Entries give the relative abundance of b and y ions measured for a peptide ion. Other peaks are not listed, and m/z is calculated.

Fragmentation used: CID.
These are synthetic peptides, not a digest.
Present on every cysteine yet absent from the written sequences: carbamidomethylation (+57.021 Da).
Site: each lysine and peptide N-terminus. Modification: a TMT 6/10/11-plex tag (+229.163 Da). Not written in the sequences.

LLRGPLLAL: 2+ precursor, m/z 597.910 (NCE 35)
203.1390 3 y2
316.2231 1 y3
335.2341 2 b4++
343.2543 8 b1
383.7605 2 b5++
426.7869 15 y8++
440.3025 23 b6++
456.3383 5 b2
496.8445 76 b7++
526.3599 2 y5
532.3631 100 b8++
583.3813 3 y6
612.4395 7 b3
669.4609 3 b4
739.4825 5 y7
852.5665 16 y8
879.5977 8 b6
992.6818 11 b7
1063.7189 3 b8

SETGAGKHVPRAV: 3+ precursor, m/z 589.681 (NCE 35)
317.2022 6 b1
345.2245 2 y3
442.2773 46 y4
446.2448 20 b2
518.3349 14 y7++
541.3456 69 y5
545.3188 43 b7++
547.2925 19 b3
582.3641 5 y9++
604.3140 5 b4
610.8749 16 y10++
613.8483 93 b8++
661.3987 53 y11++
663.3825 100 b9++
675.3511 5 b5
678.4045 15 y6
711.9089 7 b10++
725.9200 20 y12++
732.3726 2 b6
789.9595 2 b11++

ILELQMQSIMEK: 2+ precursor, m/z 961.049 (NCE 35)
343.2543 33 b1
376.2757 40 y1
456.3383 30 b2
505.3183 24 y2
548.2906 2 y7++
585.3809 90 b3
636.3588 57 y3
698.4650 52 b4
733.3832 3 y10++
749.4429 30 y4
789.9253 2 y11++
826.5236 100 b5
836.4749 61 y5
964.5335 4 y6
1085.6227 43 b7
1095.5740 72 y7
1172.6547 20 b8
1223.6326 53 y8
1285.7388 9 b9
1336.7166 53 y9
1416.7792 12 b10
1465.7592 28 y10
1545.8218 18 b11
1578.8433 36 y11

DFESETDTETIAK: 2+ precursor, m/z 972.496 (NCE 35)
345.1971 46 b1
376.2757 29 y1
446.2711 1 y6++
447.3128 33 y2
492.2656 11 b2
554.3084 1 y8++
560.3969 15 y3
618.8297 1 y9++
621.3082 40 b3
661.4446 29 y4
662.3457 8 y10++
708.3402 10 b4
726.8670 1 y11++
790.4872 11 y5
800.4012 8 y12++
837.3828 29 b5
891.5349 100 y6
938.4305 11 b6
1006.5618 13 y7
1053.4574 96 b7
1107.6095 29 y8
1154.5051 8 b8
1236.6521 10 y9
1283.5477 24 b9
1323.6841 37 y10
1384.5953 11 b10
1452.7267 10 y11
1497.6794 11 b11
1568.7166 21 b12
1599.7952 63 y12

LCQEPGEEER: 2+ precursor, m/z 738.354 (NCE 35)
304.1616 19 y2
343.2543 12 b1
433.2041 12 y3
503.2849 11 b2
562.2467 2 y4
619.2682 4 y5
631.3435 20 b3
716.3210 100 y6
760.3861 100 b4
845.3635 6 y7
857.4388 2 b5
914.4603 5 b6
973.4221 5 y8
1043.5029 29 b7
1133.4528 25 y9
1172.5455 35 b8
1301.5881 22 b9

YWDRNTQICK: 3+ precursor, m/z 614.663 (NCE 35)
268.6568 2 y2++
376.2757 14 y1
393.2336 8 b1
425.7241 13 b4++
482.7455 7 b5++
533.2694 2 b6++
536.3064 44 y2
574.8240 100 y7++
579.3129 13 b2
597.2987 12 b7++
632.3375 3 y8++
649.3904 23 y3
653.8407 3 b8++
694.3398 45 b3
725.3771 31 y9++
733.8560 6 b9++
777.4490 9 y4
850.4409 2 b4
878.4967 6 y5
992.5396 7 y6
1193.5901 1 b7
1306.6742 2 b8